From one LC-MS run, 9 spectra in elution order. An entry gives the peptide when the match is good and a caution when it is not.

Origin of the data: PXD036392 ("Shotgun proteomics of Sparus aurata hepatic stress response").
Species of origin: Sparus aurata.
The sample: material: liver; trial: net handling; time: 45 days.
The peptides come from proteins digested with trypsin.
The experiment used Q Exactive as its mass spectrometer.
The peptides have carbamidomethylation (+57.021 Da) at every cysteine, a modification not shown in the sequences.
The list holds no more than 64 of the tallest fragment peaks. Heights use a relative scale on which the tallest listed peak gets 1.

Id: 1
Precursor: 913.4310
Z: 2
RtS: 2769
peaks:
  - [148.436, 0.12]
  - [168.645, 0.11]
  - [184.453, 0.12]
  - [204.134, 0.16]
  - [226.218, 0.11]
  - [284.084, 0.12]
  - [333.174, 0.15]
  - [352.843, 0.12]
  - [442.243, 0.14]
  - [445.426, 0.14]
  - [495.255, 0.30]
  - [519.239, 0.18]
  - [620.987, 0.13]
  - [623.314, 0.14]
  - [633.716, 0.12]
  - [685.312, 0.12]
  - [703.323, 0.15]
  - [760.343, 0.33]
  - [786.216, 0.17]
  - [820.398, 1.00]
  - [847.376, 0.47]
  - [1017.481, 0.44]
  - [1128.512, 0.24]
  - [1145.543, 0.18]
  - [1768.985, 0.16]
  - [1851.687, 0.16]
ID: GEPGPSGVQGLSGPSGEEGK (good, 90%)
Matched intensity: 67%; Bonds covered: 9 of 19; Protein: Collagen, type I, alpha 1b (COL1A1, A0A671YFV1); Neutral mass: 1824.847 Da
Identified fragments:
204.13 → y2 +GK
333.17 → y3 +E
519.24 → y5 +GE
703.32 → y7 +PS
760.34 → y8 +G
847.38 → y9 +S
1017.48 → y11 +GL
1145.54 → y12 +Q
820.40 → y18++
685.31 → y7-H2O
1128.51 → y12-NH3
495.26 → internal-PGPSGV

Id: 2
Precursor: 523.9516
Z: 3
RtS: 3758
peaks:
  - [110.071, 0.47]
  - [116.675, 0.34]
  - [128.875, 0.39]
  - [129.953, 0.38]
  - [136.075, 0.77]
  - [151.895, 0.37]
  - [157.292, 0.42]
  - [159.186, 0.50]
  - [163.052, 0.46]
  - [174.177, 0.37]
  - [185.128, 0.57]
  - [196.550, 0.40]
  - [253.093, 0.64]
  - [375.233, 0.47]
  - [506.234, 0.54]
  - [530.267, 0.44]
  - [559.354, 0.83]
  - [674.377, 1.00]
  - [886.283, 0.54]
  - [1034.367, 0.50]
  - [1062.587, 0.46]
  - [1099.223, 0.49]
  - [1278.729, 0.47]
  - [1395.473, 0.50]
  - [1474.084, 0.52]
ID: AILHNYSPDAITVR (good, 90%)
Matched intensity: 32%; Bonds covered: 4 of 13; Protein: Complement C3-like (LOC115582874, A0A671YQN5); Neutral mass: 1568.833 Da
Identified fragments:
375.23 → y3 +TVR
559.35 → y5 +AI
674.38 → y6 +D
185.13 → b2 +AI
110.07 → imm. H
136.08 → imm. Y

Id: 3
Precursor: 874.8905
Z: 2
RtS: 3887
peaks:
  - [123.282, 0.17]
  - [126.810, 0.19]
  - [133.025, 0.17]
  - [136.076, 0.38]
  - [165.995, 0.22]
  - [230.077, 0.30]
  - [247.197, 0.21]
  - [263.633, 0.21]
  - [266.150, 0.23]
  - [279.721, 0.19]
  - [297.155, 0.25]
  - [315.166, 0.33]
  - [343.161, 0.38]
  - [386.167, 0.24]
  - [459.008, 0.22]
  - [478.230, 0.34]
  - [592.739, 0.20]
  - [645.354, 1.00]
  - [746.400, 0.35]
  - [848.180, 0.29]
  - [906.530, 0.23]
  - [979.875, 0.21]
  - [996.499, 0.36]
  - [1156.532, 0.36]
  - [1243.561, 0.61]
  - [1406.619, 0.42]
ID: GDGLYSCSYTPNSSLK (good, 90%)
Matched intensity: 59%; Bonds covered: 7 of 15; Protein: Filamin B (FLNB, A0A671XTP3); Neutral mass: 1747.766 Da
Identified fragments:
645.35 → y6
746.40 → y7 +T
996.50 → y9 +SY
1156.53 → y10 +C
1243.56 → y11 +S
1406.62 → y12 +Y
230.08 → b3 +GDG
343.16 → b4 +L
315.17 → a4
386.17 → internal-PNSS
136.08 → imm. Y

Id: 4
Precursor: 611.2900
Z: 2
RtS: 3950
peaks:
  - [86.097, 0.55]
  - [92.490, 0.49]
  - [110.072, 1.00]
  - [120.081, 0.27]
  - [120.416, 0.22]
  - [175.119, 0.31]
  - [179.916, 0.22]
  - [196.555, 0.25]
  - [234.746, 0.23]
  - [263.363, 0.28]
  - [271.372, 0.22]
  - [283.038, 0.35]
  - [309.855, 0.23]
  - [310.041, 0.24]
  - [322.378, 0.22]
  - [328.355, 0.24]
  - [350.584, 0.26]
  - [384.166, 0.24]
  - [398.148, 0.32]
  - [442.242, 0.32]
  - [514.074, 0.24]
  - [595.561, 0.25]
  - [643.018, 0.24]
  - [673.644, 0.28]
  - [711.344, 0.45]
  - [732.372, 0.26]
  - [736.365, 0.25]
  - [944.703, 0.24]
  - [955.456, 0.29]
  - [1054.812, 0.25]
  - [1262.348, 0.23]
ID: HEMLPEFYR (firm, 98%)
Matched intensity: 34%; Bonds covered: 4 of 8; Protein: Cullin-associated and neddylation-dissociated 1 (CAND1, A0A671W972); Neutral mass: 1220.565 Da
Identified fragments:
175.12 → y1 +R
711.34 → y5
955.46 → y7 +ML
398.15 → b3 +HEM
86.10 → imm. L/I
110.07 → imm. H
120.08 → imm. F

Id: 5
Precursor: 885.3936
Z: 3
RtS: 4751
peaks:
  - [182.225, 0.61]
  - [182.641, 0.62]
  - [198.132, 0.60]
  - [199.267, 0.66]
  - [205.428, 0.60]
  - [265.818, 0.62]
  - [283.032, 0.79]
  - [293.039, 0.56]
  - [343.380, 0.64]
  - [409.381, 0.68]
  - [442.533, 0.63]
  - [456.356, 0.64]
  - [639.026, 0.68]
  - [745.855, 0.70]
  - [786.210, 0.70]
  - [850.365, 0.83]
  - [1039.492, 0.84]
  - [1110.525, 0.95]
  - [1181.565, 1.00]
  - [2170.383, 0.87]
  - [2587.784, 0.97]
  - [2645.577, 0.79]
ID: NAYTRDEFTNTCAADAEIETAYK (tentative, 60%)
Neutral mass: 2653.159 Da
Identified fragments:
1039.49 → y9
1110.53 → y10 +A
1181.57 → y11 +A
850.37 → b7

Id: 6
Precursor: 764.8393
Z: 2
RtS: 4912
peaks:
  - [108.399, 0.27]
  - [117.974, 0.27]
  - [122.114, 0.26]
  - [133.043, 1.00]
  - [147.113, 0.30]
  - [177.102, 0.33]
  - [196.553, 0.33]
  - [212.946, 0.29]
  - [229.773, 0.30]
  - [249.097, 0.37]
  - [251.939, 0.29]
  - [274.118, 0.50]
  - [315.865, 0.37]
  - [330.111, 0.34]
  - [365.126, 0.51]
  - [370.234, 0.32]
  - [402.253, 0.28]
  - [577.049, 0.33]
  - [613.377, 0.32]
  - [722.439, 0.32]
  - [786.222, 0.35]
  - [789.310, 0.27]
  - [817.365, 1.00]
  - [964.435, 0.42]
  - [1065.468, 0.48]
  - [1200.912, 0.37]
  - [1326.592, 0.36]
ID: GFCVTFPDSDQQK (good, 90%)
Matched intensity: 38%; Bonds covered: 5 of 12; Protein: Serine hydrolase like (A0A671YHP6); Neutral mass: 1527.664 Da
Identified fragments:
147.11 → y1 +K
817.37 → y7
964.44 → y8 +F
1065.47 → y9 +T
365.13 → b3 +GFC
177.10 → a2
133.04 → imm. C(cam)

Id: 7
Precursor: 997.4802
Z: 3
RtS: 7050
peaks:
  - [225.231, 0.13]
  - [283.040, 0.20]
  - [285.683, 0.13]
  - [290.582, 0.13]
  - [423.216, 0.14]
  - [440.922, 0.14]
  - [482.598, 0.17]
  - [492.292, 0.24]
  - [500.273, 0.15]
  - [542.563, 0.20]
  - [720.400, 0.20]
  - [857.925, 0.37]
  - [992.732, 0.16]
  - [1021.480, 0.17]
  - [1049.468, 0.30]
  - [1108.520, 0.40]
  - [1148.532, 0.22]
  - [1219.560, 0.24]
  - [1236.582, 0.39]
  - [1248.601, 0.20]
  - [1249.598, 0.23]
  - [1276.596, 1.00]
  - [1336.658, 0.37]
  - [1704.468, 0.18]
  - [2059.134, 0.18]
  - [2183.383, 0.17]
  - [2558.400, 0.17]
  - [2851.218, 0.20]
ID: AFDEFRGPEVQPGPQVQSDADIDAFVR (good, 90%)
Matched intensity: 58%; Bonds covered: 8 of 26; Protein: Choline dehydrogenase (CHDH, A0A671YNX8); Neutral mass: 2989.419 Da
Identified fragments:
492.29 → y4
720.40 → y6 +ID
1021.48 → y9 +DAD
1108.52 → y10 +S
1236.58 → y11 +Q
857.93 → y16++
1049.47 → b9
1148.53 → b10 +V
1276.60 → b11 +Q
1219.56 → y11-NH3
1248.60 → a11
1249.60 → a11 M+1

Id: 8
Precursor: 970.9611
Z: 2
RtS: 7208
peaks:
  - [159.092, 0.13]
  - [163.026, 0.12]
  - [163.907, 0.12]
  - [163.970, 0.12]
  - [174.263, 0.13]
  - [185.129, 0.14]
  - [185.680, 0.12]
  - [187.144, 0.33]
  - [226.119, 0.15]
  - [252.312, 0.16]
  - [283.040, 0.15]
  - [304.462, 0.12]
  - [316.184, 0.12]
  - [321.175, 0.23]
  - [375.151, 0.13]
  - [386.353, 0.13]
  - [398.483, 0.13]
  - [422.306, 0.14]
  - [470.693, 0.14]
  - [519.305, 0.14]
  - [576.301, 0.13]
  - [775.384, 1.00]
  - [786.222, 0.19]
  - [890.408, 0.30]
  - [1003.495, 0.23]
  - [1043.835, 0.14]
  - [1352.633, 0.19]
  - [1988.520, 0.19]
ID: TITSADWYLDPDELSSK (good, 90%)
Matched intensity: 50%; Bonds covered: 6 of 16; Protein: Kynurenine--oxoglutarate transaminase 3 (KYAT3, A0A671V3W6); Neutral mass: 1939.908 Da
Identified fragments:
321.18 → y3 +SSK
775.38 → y7
890.41 → y8 +D
1003.50 → y9 +L
1352.63 → y11 +WY
316.18 → b3 +TIT
187.14 → a2
375.15 → internal-TSAD
159.09 → imm. W

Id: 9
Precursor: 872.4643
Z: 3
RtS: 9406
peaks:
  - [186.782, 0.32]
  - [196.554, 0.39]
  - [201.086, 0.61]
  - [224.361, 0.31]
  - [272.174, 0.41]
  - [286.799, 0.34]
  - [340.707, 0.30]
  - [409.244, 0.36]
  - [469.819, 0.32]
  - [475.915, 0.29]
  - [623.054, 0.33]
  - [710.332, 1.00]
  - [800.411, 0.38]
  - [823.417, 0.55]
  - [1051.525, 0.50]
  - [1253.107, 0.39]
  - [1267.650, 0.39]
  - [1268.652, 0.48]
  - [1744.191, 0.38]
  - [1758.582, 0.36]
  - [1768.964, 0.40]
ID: WLLLCNPGLAELIAEVIGEDYVK (good, 90%)
Matched intensity: 53%; Bonds covered: 6 of 22; Protein: Alpha-1,4 glucan phosphorylase (PYGL, A0A671WE08); Neutral mass: 2614.371 Da
Identified fragments:
409.24 → y3 +YVK
710.33 → y6 +GED
823.42 → y7 +I
1051.53 → y9 +EV
800.41 → b6
1267.65 → b11
272.17 → a2
201.09 → internal-AE
1268.65 → b11 M+1